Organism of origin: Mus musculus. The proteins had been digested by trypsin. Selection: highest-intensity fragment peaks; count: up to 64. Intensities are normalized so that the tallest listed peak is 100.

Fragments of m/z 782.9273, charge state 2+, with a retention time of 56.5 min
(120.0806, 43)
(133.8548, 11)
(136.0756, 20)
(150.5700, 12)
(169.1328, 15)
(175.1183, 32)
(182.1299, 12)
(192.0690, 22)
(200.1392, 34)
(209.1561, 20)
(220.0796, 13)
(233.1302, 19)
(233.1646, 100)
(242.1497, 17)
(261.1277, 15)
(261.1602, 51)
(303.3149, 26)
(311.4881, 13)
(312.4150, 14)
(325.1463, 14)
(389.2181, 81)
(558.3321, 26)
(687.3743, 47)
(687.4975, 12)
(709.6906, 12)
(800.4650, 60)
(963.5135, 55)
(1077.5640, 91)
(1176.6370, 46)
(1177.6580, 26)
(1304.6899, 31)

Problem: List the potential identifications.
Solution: {"FIQVNYLENGIVR": "99%"}

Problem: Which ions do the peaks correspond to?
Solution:
- Imm-F, 120.08
- Imm-Y, 136.08
- y1, 175.12
- a2, 233.16
- int IQ, 242.15
- b2, 261.16
- b3, 389.22
- y5, 558.33
- y6, 687.37
- y7, 800.47
- y8, 963.51
- y9, 1077.56
- y10, 1176.64
- y11, 1304.69

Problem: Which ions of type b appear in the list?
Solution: b2 and b3.